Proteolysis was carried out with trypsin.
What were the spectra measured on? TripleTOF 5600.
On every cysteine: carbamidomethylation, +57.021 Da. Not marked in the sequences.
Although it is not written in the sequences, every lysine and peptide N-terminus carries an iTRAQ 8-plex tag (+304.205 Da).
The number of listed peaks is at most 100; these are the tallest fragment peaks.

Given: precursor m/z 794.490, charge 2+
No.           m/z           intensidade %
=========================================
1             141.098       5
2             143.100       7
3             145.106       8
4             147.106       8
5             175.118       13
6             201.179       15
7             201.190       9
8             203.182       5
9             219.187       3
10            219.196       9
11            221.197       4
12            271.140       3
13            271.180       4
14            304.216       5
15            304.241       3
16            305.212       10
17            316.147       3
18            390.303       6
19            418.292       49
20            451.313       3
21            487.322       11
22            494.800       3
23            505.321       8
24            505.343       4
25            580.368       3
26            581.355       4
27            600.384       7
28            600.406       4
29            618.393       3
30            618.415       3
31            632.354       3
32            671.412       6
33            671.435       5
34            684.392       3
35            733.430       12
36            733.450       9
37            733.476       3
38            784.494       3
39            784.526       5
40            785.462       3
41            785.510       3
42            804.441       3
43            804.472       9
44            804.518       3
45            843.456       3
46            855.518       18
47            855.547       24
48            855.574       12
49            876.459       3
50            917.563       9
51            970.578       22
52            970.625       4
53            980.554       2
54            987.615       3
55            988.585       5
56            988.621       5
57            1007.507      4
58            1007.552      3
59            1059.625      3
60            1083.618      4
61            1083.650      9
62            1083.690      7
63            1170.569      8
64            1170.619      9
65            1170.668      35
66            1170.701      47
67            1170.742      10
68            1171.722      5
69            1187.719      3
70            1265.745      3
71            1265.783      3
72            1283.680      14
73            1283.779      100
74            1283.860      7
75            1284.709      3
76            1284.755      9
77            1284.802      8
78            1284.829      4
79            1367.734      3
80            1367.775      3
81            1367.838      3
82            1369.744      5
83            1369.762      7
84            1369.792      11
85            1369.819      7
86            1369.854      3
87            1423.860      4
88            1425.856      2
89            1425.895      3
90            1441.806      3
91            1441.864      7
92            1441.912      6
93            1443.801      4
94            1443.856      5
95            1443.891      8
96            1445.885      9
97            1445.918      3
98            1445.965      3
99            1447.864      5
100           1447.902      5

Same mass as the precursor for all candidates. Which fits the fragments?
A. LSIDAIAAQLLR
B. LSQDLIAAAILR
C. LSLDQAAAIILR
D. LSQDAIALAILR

It is A, LSIDAIAAQLLR. For the b and y ions, the match counts are 16 for A, 5 for B, 9 for C and 5 for D.

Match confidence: 0.99
Peak annotations:
175.118 → y1
271.180 → y2-NH3
305.212 → tag ion
316.147 → SID internal
390.303 → a1
418.292 → b1
487.322 → b2-H2O
505.321 → b2
600.384 → y5
600.406 → b3-H2O
618.415 → b3
671.412 → y6
733.430 → b4
784.494 → y7
804.472 → b5
855.547 → y8
917.563 → b6
970.578 → y9
988.585 → b7
1059.625 → b8
1083.650 → y10
1170.668 → y11